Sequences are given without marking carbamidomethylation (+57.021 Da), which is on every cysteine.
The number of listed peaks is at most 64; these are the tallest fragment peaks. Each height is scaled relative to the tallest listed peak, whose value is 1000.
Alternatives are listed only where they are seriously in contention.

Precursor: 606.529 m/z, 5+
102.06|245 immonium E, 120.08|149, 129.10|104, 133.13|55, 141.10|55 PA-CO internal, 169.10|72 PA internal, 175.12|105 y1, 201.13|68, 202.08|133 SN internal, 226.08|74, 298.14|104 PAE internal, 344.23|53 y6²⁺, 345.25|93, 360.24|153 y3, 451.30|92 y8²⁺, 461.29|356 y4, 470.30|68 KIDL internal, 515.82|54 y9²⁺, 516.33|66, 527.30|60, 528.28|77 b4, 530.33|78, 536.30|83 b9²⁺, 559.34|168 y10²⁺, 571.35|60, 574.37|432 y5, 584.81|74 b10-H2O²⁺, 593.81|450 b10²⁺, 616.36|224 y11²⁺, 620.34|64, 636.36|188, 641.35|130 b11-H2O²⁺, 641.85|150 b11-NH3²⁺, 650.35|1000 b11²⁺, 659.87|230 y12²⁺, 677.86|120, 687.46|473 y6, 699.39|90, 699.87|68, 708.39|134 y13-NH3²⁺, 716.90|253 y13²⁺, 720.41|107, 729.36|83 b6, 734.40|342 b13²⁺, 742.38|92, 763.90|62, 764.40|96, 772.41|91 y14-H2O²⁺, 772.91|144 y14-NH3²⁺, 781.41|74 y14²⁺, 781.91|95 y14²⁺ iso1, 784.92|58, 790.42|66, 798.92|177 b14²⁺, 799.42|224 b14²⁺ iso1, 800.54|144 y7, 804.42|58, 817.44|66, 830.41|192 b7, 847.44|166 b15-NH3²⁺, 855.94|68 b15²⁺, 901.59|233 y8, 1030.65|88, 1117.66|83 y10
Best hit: IREESNTKIDLPAENSNSETIIITGKR
How sure: very strong, 99%
Explained intensity: 79%
Measured neutral mass: 3027.609 Da
Residues the ladder does not order: I1-E4, S5-N6, K8-I9, P12-A13, G25-K26

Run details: The biological source of the sample is Homo sapiens. Conditions of this sample: extract: whole proteome; method: triplex SILAC (light/medium/heavy), basic reversed-phase fractionation, Q Exactive; silac mix: light lenalidomide 1 uM, medium lenalidomide 10 uM, heavy DMSO; fraction: 01. Peptides were generated by digestion with trypsin. MS/MS fragmentation: HCD.